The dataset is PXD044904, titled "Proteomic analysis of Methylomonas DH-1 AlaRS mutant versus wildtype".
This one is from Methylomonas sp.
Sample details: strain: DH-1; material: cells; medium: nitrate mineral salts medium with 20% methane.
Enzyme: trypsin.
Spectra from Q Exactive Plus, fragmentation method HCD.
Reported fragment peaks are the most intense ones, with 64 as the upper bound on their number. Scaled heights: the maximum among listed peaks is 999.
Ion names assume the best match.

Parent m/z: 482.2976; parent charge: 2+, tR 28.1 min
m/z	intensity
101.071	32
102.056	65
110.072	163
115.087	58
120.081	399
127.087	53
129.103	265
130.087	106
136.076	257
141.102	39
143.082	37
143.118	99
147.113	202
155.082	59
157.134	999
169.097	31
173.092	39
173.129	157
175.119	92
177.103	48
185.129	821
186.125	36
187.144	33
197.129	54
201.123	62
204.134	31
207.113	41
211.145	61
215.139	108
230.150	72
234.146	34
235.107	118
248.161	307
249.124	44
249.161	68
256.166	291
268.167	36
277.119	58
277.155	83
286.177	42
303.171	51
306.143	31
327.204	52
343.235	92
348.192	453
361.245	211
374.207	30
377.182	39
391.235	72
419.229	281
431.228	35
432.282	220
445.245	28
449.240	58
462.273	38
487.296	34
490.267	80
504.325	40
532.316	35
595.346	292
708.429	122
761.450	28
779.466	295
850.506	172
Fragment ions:
| m/z | ion |
|---|---|
| 147.113 | y1 |
| 248.161 | y2 |
| 361.245 | y3 |
| 432.282 | y4 |
| 595.346 | y5 |
| 708.429 | y6 |
| 779.466 | y7 |
| 850.506 | y8 |
| 185.129 | b2 |
| 256.166 | b3 |
| 532.316 | b5 |
| 129.103 | y1-H2O |
| 130.087 | y1-NH3 |
| 230.150 | y2-H2O |
| 343.235 | y3-H2O |
| 761.450 | y7-H2O |
| 157.134 | a2 |
| 115.087 | internal AA-CO |
| 143.082 | internal AA |
| 187.144 | internal LT-CO |
| 197.129 | internal LT-H2O |
| 207.113 | internal YA-CO |
| 215.139 | internal LT |
| 235.107 | internal YA |
| 249.161 | internal LY-CO |
| 268.167 | internal ALT-H2O |
| 277.155 | internal LY |
| 286.177 | internal ALT |
| 348.192 | internal ALY |
| 419.229 | internal AALY |
| 449.240 | internal YALT |
| 136.076 | Imm-Y |
Ranked matches:
1. LAALYALTK - 99%
Intensity explained: 75%
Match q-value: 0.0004